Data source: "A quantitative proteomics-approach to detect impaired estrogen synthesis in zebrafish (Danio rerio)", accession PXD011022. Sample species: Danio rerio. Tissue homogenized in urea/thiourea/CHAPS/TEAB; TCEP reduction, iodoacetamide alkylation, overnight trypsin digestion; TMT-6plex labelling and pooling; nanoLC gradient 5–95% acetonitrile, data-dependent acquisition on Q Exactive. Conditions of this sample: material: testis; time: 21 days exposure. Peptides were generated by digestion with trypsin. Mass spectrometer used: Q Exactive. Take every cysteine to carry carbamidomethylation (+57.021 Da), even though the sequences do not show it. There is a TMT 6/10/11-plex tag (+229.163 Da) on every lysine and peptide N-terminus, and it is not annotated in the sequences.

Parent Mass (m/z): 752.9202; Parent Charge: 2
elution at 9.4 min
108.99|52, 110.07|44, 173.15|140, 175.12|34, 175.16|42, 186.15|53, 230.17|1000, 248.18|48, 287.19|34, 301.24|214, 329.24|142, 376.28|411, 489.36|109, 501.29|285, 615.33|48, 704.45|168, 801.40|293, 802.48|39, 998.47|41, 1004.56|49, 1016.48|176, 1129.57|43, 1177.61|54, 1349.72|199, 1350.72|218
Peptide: VGDNADSQIK
Assignment confidence: very strong, 99%
Explained intensity: 76% | Bond coverage: 6 of 9 | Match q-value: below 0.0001 | Order not fixed by the main ion series: G2-D3, A5-D6, S7-Q8
Labelled peaks: 230.17 = tag ion; 301.24 = a1; 329.24 = b1; 376.28 = y1; 489.36 = y2; 501.29 = b3; 615.33 = b4; 704.45 = y4; 801.40 = b6; 998.47 = b8-18; 1004.56 = y7; 1016.48 = b8; 1129.57 = b9